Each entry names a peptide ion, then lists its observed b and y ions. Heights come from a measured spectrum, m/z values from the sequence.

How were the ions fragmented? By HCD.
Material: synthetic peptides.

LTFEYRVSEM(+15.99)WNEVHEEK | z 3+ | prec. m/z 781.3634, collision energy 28
147.113 86 y1
215.139 409 b2
276.155 99 y2
405.198 81 y3
442.709 13 y7 2+
491.250 46 b4
535.749 44 y8 2+
542.257 168 y4
609.266 87 y9 2+
636.800 22 b10 2+
641.325 105 y5
729.840 21 b11 2+
770.368 117 y6
810.414 21 b6
844.888 47 y13 2+
851.383 54 b13 2+
884.411 154 y7
909.483 23 b7
926.420 278 y14 2+
969.446 42 b15 2+
990.941 307 y15 2+
996.515 19 b8
1033.967 42 b16 2+
1064.476 999 y16 2+
1070.490 101 y8
1098.489 73 b17 2+
1115.000 428 y17 2+
1125.557 57 b9
1272.593 51 b10

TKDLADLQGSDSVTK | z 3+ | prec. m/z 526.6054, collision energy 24
147.113 32 y1
173.092 8 b3 2+
230.150 48 b2
248.160 50 y2
318.664 12 y6 2+
322.666 65 b6 2+
345.177 13 b3
347.174 25 y7 2+
347.229 11 y3
379.208 157 b7 2+
411.204 121 y8 2+
443.237 127 b8 2+
458.261 46 b4
467.746 53 y9 2+
471.748 22 b9 2+
515.264 17 b10 2+
525.259 12 y10 2+
529.298 65 b5
549.288 69 y5
560.778 10 y11 2+
572.778 5 b11 2+
636.320 116 y6
644.325 506 b6
665.828 8 b13 2+
674.833 4 y13 2+
693.341 999 y7
716.352 11 b14 2+
738.881 6 y14 2+
757.409 209 b7
821.400 158 y8
885.468 20 b8
934.484 7 y9
942.489 4 b9
1049.511 5 y10

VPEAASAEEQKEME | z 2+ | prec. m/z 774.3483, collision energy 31
148.060 205 y1
197.128 355 b2
279.101 193 y2
326.171 244 b3
397.208 279 b4
468.245 254 b5
536.238 295 y4
555.277 70 b6
570.780 74 b11 2+
635.302 548 b12 2+
664.297 135 y5
700.822 142 b13 2+
724.814 999 y13 2+
755.357 173 b8
793.340 177 y6
884.400 141 b9
922.382 187 y7
993.419 211 y8
1012.458 148 b10
1080.451 488 y9
1151.489 246 y10
1222.526 279 y11
1351.568 223 y12
1448.621 49 y13

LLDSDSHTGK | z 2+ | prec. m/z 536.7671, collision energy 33
147.113 341 y1
204.134 55 y2
227.175 243 b2
305.182 93 y3
342.202 31 b3
423.683 86 y8 2+
480.225 111 y9 2+
529.273 142 y5
644.300 74 y6
731.332 255 y7
846.359 999 y8
926.421 72 b9
959.443 244 y9

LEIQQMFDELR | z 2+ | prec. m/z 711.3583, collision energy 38
175.119 289 y1
243.134 999 b2
288.203 394 y2
340.174 6 y5 2+
356.218 65 b3
405.694 5 y6 2+
417.246 422 y3
484.277 18 b4
532.273 206 y4
679.341 331 y5
743.376 3 b6
810.381 414 y6
938.440 384 y7
1066.499 265 y8
1179.583 179 y9
1308.625 32 y10

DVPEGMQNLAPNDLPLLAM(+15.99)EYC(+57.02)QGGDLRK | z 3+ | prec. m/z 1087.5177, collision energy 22
147.113 17 y1
215.103 86 b2
303.214 23 y2
312.155 34 b3
416.298 88 y3
441.198 44 b4
498.219 110 b5
613.285 20 y10 2+
629.260 192 b6
645.368 21 y6
722.321 108 y12 2+
757.319 122 b7
778.863 35 y13 2+
835.405 27 y14 2+
871.361 98 b8
883.932 145 y15 2+
933.457 19 y8
940.474 52 y16 2+
984.445 420 b9
1055.483 404 b10
1096.520 54 y9
1103.535 999 y19 2+
1139.054 730 y20 2+
1195.596 189 y21 2+
1252.617 154 y22 2+
1316.646 118 y23 2+
1410.677 61 y25 2+
1443.635 30 y12
1523.725 37 y27 2+

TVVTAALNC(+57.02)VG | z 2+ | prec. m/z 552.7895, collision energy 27
175.108 355 y2
201.123 999 b2
300.192 314 b3
335.138 123 y3
401.239 117 b4
543.314 318 b6
656.398 463 b7
770.441 107 b8
930.471 483 b9

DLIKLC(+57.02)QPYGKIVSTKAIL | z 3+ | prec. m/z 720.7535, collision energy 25
132.102 62 y1
229.118 485 b2
245.186 336 y2
342.202 233 b3
436.239 128 b7 2+
444.318 52 y4
484.765 75 b8 2+
486.826 77 y9 2+
515.337 77 y10 2+
583.381 155 b5
632.398 198 y6
645.395 278 y12 2+
658.855 127 b11 2+
709.424 87 y13 2+
715.397 999 b12 2+
731.466 292 y7
743.412 128 b6
764.931 359 b13 2+
789.440 265 y14 2+
808.447 97 b14 2+
844.550 261 y8
845.982 382 y15 2+
858.971 242 b15 2+
871.471 402 b7
910.029 533 y16 2+
923.019 509 b16 2+
958.537 493 b17 2+
966.571 105 y17 2+
1015.079 107 b18 2+
1029.667 84 y10
1131.587 88 b9

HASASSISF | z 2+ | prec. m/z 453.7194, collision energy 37
166.086 999 y1
209.103 456 b2
253.118 404 y2
296.135 122 b3
367.172 139 b4
454.204 220 b5
541.237 218 b6
654.321 41 b7

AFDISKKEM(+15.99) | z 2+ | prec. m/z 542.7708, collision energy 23
166.053 287 y1
219.113 340 b2
295.096 75 y2
334.140 805 b3
376.205 244 y6 2+
423.191 153 y3
433.718 999 y7 2+
447.224 155 b4
460.248 88 b8 2+
507.252 467 y8 2+
534.256 453 b5
551.286 239 y4
638.318 963 y5
751.402 393 y6
790.446 90 b7
866.429 968 y7
919.488 243 b8

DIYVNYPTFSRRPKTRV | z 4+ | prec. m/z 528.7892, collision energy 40
118.086 84 y1
229.118 377 b2
274.187 27 y2
382.900 19 y9 3+
392.182 87 b3
416.583 38 y10 3+
448.933 243 y11 3+
491.250 19 b4
500.312 16 y8 2+
503.288 170 y12 3+
541.302 999 y13 3+
573.846 22 y9 2+
574.325 696 y14 3+
600.383 228 y5
624.370 97 y10 2+
628.680 841 y15 3+
672.897 515 y11 2+
754.428 185 y12 2+
811.450 379 y13 2+
860.984 57 y14 2+

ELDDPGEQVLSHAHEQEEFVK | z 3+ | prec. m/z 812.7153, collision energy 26
147.113 26 y1
197.128 57 y3 2+
243.134 74 b2
246.181 8 y2
358.161 6 b3
393.250 9 y3
473.188 57 b4
522.292 18 y4
558.770 6 y9 2+
627.299 26 y10 2+
670.815 43 y11 2+
727.357 93 y12 2+
776.891 71 y13 2+
779.393 9 y6
840.921 145 y14 2+
905.442 62 y15 2+
908.436 19 y7
933.953 150 y16 2+
982.479 999 y17 2+
1022.448 8 b18 2+
1039.993 171 y18 2+
1045.495 19 y8
1095.982 18 b19 2+
1097.506 396 y19 2+
1116.532 19 y9
1154.048 8 y20 2+
1253.591 11 y10
1340.623 9 y11
1453.707 9 y12